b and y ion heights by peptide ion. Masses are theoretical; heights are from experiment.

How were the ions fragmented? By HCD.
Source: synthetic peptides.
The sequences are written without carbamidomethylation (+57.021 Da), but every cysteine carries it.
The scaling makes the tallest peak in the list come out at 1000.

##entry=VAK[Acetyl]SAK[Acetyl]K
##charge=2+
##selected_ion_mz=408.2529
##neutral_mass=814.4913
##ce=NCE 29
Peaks
147.113 = 530 <y(1)>
171.113 = 350 <b(2)>
317.218 = 410 <y(2)>
323.200 = 310 <y(5)²⁺>
341.218 = 240 <b(3)>
358.719 = 240 <y(6)²⁺>
388.255 = 250 <y(3)>
475.287 = 960 <y(4)>
499.287 = 80 <b(5)>
645.393 = 1000 <y(5)>
716.430 = 960 <y(6)>
$$$$

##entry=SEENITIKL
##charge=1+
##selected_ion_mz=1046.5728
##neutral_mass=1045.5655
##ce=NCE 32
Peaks
217.082 = 443 <b(2)>
260.197 = 752 <y(2)>
346.124 = 381 <b(3)>
373.281 = 144 <y(3)>
460.167 = 1000 <b(4)>
474.329 = 485 <y(4)>
573.251 = 814 <b(5)>
587.413 = 196 <y(5)>
674.299 = 711 <b(6)>
701.456 = 93 <y(6)>
787.383 = 165 <b(7)>
830.498 = 103 <y(7)>
$$$$

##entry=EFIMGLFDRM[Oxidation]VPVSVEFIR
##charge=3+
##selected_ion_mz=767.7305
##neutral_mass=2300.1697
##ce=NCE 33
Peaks
175.119 = 260 <y(1)>
277.118 = 800 <b(2)>
390.202 = 170 <b(3)>
435.271 = 110 <y(3)>
473.771 = 120 <y(8)²⁺>
555.276 = 30 <b(9)²⁺>
564.314 = 120 <y(4)>
663.382 = 50 <y(5)>
674.874 = 150 <y(11)²⁺>
732.387 = 130 <y(12)²⁺>
750.414 = 530 <y(6)>
805.922 = 240 <y(13)²⁺>
849.483 = 150 <y(7)>
862.464 = 130 <y(14)²⁺>
890.974 = 740 <y(15)²⁺>
946.536 = 1000 <y(8)>
956.495 = 630 <y(16)²⁺>
1013.037 = 270 <y(17)²⁺>
$$$$

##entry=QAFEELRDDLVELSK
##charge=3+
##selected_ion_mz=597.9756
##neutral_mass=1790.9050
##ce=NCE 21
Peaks
200.103 = 222 <b(2)>
476.271 = 222 <y(4)>
537.793 = 444 <y(9)²⁺>
575.340 = 333 <y(5)>
594.335 = 1000 <y(10)²⁺>
658.856 = 1000 <y(11)²⁺>
723.378 = 778 <y(12)²⁺>
796.912 = 667 <y(13)²⁺>
832.430 = 111 <y(14)²⁺>
$$$$

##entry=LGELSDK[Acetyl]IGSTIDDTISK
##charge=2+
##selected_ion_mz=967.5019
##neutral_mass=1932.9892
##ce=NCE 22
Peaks
147.113 = 30 <y(1)>
234.145 = 130 <y(2)>
300.155 = 110 <b(3)>
347.229 = 40 <y(3)>
413.239 = 90 <b(4)>
448.277 = 60 <y(4)>
500.271 = 50 <b(5)>
563.304 = 40 <y(5)>
615.298 = 70 <b(6)>
678.330 = 100 <y(6)>
761.386 = 20 <y(14)²⁺>
785.404 = 220 <b(7)>
791.415 = 70 <y(7)>
817.928 = 110 <y(15)²⁺>
882.449 = 60 <y(16)²⁺>
892.462 = 110 <y(8)>
898.488 = 430 <b(8)>
910.960 = 40 <y(17)²⁺>
955.509 = 80 <b(9)>
979.494 = 160 <y(9)>
1036.516 = 1000 <y(10)>
1042.542 = 60 <b(10)>
1143.589 = 20 <b(11)>
1149.600 = 340 <y(11)>
1256.673 = 30 <b(12)>
1319.705 = 110 <y(12)>
1371.700 = 30 <b(13)>
1434.732 = 90 <y(13)>
1486.727 = 20 <b(14)>
1521.764 = 200 <y(14)>
1587.775 = 10 <b(15)>
1700.859 = 30 <b(16)>
$$$$

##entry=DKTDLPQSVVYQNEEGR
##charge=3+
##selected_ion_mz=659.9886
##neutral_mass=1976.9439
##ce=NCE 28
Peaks
173.092 = 10 <b(3)²⁺>
175.119 = 20 <y(1)>
181.095 = 20 <y(3)²⁺>
232.140 = 80 <y(2)>
244.129 = 40 <b(2)>
361.183 = 70 <y(3)>
366.667 = 40 <y(6)²⁺>
399.703 = 70 <b(7)²⁺>
443.219 = 170 <b(8)²⁺>
448.199 = 180 <y(7)²⁺>
460.204 = 40 <b(4)>
490.226 = 120 <y(4)>
492.753 = 60 <b(9)²⁺>
497.733 = 70 <y(8)²⁺>
542.288 = 40 <b(10)²⁺>
573.288 = 370 <b(5)>
604.269 = 420 <y(5)>
670.341 = 60 <b(6)>
703.339 = 150 <y(12)²⁺>
732.327 = 420 <y(6)>
798.399 = 80 <b(7)>
885.431 = 190 <b(8)>
895.390 = 1000 <y(7)>
984.500 = 320 <b(9)>
994.459 = 550 <y(8)>
1083.568 = 200 <b(10)>
1093.527 = 70 <y(9)>
1180.559 = 100 <y(10)>
$$$$

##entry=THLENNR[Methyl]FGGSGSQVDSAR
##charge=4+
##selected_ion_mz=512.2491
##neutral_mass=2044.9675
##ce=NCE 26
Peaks
175.119 = 40 <y(1)>
224.611 = 10 <y(4)²⁺>
239.114 = 160 <b(2)>
246.156 = 30 <y(2)>
274.145 = 70 <y(5)²⁺>
333.188 = 270 <y(3)>
338.175 = 20 <y(6)²⁺>
352.198 = 40 <b(3)>
440.225 = 30 <b(7)²⁺>
448.215 = 1000 <y(4)>
457.885 = 100 <b(13)³⁺>
500.571 = 10 <b(14)³⁺>
513.759 = 10 <b(8)²⁺>
542.270 = 40 <b(9)²⁺>
547.283 = 640 <y(5)>
565.600 = 10 <y(16)³⁺>
570.781 = 80 <b(10)²⁺>
614.297 = 140 <b(11)²⁺>
642.808 = 530 <b(12)²⁺>
675.342 = 70 <y(6)>
686.324 = 450 <b(13)²⁺>
750.353 = 560 <b(14)²⁺>
$$$$

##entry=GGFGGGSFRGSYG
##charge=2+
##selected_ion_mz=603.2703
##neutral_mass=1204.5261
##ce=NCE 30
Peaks
115.050 = 30 <b(2)>
239.103 = 190 <y(2)>
262.119 = 170 <b(3)>
319.140 = 120 <b(4)>
376.162 = 30 <b(5)>
433.183 = 30 <b(6)>
444.204 = 10 <y(9)²⁺>
472.715 = 30 <y(10)²⁺>
539.257 = 60 <y(5)>
546.249 = 100 <y(11)²⁺>
565.754 = 30 <b(12)²⁺>
686.326 = 130 <y(6)>
773.358 = 150 <y(7)>
823.385 = 40 <b(9)>
830.379 = 290 <y(8)>
880.406 = 30 <b(10)>
887.401 = 560 <y(9)>
944.422 = 1000 <y(10)>
967.438 = 120 <b(11)>
1091.490 = 20 <y(11)>
$$$$

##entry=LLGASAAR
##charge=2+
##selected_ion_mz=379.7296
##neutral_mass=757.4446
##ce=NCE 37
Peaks
175.119 = 280 <y(1)>
227.175 = 70 <b(2)>
246.156 = 30 <y(2)>
284.197 = 30 <b(3)>
317.193 = 40 <y(3)>
404.225 = 110 <y(4)>
475.262 = 80 <y(5)>
532.284 = 1000 <y(6)>
645.368 = 210 <y(7)>
$$$$

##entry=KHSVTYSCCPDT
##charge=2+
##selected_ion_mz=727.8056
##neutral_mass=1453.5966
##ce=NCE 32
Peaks
120.066 = 20 <y(1)>
235.092 = 90 <y(2)>
266.161 = 180 <b(2)>
332.145 = 1000 <y(3)>
353.193 = 60 <b(3)>
402.206 = 20 <b(7)²⁺>
452.262 = 150 <b(4)>
482.221 = 40 <b(8)²⁺>
492.176 = 270 <y(4)>
553.309 = 90 <b(5)>
562.237 = 80 <b(9)²⁺>
610.763 = 10 <b(10)²⁺>
652.207 = 30 <y(5)>
668.276 = 100 <b(11)²⁺>
716.373 = 220 <b(6)>
739.239 = 20 <y(6)>
803.405 = 130 <b(7)>
902.302 = 20 <y(7)>
963.435 = 270 <b(8)>
1003.350 = 20 <y(8)>
1123.466 = 580 <b(9)>
1335.546 = 10 <b(11)>
$$$$

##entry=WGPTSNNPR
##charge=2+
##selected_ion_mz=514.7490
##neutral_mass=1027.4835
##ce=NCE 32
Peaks
175.119 = 80 <y(1)>
244.108 = 100 <b(2)>
272.172 = 200 <y(2)>
386.215 = 100 <y(3)>
393.199 = 1000 <y(7)²⁺>
421.709 = 60 <y(8)²⁺>
500.258 = 220 <y(4)>
587.290 = 610 <y(5)>
688.337 = 510 <y(6)>
785.390 = 660 <y(7)>
842.411 = 990 <y(8)>
$$$$